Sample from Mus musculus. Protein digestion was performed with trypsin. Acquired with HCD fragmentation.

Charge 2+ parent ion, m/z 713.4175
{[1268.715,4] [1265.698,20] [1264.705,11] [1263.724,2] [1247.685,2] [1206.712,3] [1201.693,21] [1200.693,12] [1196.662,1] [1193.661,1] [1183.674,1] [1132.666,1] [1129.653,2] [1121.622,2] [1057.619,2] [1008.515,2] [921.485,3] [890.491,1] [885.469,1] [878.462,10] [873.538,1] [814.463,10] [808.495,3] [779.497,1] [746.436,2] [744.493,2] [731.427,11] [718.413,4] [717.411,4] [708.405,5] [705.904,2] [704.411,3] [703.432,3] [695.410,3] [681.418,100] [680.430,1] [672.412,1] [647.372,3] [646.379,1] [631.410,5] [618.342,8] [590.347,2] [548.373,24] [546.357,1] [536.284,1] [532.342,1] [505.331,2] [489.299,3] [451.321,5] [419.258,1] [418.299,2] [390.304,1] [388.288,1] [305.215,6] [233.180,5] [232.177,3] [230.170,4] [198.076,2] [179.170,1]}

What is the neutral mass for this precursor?
The calculation (m/z − 1.00728) × 2 returns 1424.820 Da.

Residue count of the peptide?
7 residues.

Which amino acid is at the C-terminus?
Lysine, written K.

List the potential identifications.
1. [TMTpro]-PSELM[Oxidation]PK[TMTpro] 99%

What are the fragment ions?
451.321  y1
548.373  y2
695.410  y3
808.495  y4
489.299  b2
618.342  b3
731.427  b4
878.462  b5
631.410  y3-CH4SO
744.493  y4-CH4SO
873.538  y5-CH4SO
814.463  b5-CH4SO
590.347  a3
703.432  a4
681.418  precursor-CH4SO^2
704.411  precursor-H2O^2
305.215  intact tag

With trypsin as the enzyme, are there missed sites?
No missed cleavages.

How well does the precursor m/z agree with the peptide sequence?
Theoretical m/z = 713.4170, thus error = +0.7 ppm.